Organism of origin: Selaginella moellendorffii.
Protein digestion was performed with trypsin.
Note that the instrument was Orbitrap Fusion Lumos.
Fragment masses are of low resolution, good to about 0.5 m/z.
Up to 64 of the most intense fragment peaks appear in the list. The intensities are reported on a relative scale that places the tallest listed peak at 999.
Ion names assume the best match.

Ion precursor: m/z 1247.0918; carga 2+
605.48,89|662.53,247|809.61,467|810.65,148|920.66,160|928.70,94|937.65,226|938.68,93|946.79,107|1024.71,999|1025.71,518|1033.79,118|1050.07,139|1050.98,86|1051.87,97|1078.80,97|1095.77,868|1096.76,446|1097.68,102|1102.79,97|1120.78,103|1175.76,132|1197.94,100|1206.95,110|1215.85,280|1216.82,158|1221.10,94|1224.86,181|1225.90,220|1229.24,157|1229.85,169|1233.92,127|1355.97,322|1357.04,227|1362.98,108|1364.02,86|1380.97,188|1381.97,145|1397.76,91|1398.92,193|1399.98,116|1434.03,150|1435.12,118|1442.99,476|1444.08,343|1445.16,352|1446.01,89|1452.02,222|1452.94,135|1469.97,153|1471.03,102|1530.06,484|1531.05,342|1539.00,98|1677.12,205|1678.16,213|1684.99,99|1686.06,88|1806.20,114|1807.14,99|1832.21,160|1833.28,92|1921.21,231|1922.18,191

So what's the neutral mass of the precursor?
2492.169 Da = 2 × (m/z − 1.00728).

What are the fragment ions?
y6 at 605.48; y7 at 662.53; y8 at 809.61; y9 at 937.65; y10 at 1024.71; y11 at 1095.77; y13 at 1355.97; y14 at 1442.99; y15 at 1530.06; y16 at 1677.12; y17 at 1806.20; y18 at 1921.21; b10 at 1051.87; b13 at 1398.92; b14 at 1469.97; b16 at 1684.99; b17 at 1832.21; y9-NH3 at 920.66; y11-NH3 at 1078.80; b10-H2O at 1033.79; b11-H2O at 1120.78; b12-H2O at 1233.92; b13-H2O at 1380.97; b14-H2O at 1452.02; b15-H2O at 1539.00; y8 isotope at 810.65; y9 isotope at 938.68; y10 isotope at 1025.71; y11 isotope at 1096.76; y13 isotope at 1357.04; b13-H2O isotope at 1381.97; b13 isotope at 1399.98; y14 isotope at 1444.08; b14-H2O isotope at 1452.94; b14 isotope at 1471.03; y15 isotope at 1531.05; y16 isotope at 1678.16; b16 isotope at 1686.06; y17 isotope at 1807.14; b17 isotope at 1833.28; y18 isotope at 1922.18

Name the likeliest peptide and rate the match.
  TASTVIDEFSSLFASQFGSGNEAK: near certain, 99%

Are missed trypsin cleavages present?
No, none.

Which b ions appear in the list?
b10, b13, b14, b16 and b17.

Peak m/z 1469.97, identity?
The identity of the m/z 1469.97 peak is b14: the first 14 residues (TASTVIDEFSSLFA), charge 1+.

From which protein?
Thioredoxin-like fold domain-containing protein (SELMODRAFT_271243, D8S2K1), residues 132 to 155; number of other genes with the same peptide: 1.